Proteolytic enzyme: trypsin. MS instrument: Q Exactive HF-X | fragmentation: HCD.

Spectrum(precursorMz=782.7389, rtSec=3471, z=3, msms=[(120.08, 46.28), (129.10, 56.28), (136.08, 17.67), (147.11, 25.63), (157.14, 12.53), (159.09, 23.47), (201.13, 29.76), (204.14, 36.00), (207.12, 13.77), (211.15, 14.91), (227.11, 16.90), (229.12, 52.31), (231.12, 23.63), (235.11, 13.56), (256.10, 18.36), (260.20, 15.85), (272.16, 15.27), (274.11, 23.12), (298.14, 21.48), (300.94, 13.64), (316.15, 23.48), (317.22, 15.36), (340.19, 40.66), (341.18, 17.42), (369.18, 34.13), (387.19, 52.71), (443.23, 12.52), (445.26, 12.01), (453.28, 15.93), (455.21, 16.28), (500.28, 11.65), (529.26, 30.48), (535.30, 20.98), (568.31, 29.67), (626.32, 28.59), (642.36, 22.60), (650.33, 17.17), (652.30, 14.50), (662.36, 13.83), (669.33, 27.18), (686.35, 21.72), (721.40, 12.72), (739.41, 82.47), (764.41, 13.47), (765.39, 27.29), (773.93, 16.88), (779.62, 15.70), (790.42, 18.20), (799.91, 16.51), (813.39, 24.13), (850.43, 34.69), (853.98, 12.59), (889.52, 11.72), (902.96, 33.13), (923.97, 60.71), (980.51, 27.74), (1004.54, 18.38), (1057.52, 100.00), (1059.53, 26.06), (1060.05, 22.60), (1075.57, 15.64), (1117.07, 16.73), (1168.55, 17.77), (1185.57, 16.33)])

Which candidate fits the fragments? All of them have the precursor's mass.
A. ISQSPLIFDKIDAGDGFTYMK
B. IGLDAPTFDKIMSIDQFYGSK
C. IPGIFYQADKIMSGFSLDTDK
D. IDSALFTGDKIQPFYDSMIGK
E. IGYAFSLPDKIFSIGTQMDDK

D. Matched b and y ions per candidate: 4 for A, 2 for B, 3 for C, 18 for D and 2 for E.

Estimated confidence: very strong, 99%
Matched peaks: 120.08: immonium F, 129.10: y1-H2O, 136.08: immonium Y, 147.11: y1, 201.13: a2, 204.14: y2, 229.12: b2, 256.10: internal DSA-H2O, 272.16: internal SAL, 274.11: internal DSA, 298.14: b3-H2O, 316.15: b3, 317.22: y3, 369.18: b4-H2O, 387.19: b4, 500.28: b5, 529.26: y9 2+, 535.30: y5, 650.33: y6, 799.91: y14 2+, 813.39: y7, 850.43: y15 2+, 923.97: y16 2+, 980.51: y17 2+, 1057.52: y9, 1117.07: y20 2+, 1168.55: y10-NH3, 1185.57: y10